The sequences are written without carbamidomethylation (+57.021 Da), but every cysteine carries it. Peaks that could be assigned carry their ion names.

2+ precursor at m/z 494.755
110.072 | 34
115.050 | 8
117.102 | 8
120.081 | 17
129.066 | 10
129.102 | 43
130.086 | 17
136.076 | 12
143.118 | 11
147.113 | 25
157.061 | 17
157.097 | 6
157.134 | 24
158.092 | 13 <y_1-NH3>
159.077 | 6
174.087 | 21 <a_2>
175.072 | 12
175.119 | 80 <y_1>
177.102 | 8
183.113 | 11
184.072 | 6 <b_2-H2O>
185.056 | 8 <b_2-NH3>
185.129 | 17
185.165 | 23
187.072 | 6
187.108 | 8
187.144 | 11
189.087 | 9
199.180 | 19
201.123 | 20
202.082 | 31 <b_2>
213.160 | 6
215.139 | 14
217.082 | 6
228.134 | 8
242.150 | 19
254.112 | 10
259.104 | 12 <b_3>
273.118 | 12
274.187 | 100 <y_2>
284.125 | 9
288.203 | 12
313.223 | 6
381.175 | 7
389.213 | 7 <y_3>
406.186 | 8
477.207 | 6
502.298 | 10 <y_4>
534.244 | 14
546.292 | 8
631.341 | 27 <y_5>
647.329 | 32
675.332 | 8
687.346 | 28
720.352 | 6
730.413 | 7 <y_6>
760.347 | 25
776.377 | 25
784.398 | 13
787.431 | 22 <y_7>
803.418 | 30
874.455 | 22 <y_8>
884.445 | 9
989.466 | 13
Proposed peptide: NSGVELDVR, secure
Mods: none
Molecular formula: C40H69N13O16
Backbone bonds with an ion: 8 of 8
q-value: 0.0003
Precursor neutral mass: 987.495 Da
Residues the ladder does not order: none

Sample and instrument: Species in the dataset: Spodoptera frugiperda and Trichoplusia ni. Sample details: strain: Sf21; material: cells; extract: tryptic peptides, high pH reversed-phase prefractionated; method: MaxQuant Andromeda peak list, HCD FTMS. Proteolysis: trypsin. Fragment m/z values are singly charged equivalents where a charge could be assigned, and as recorded otherwise.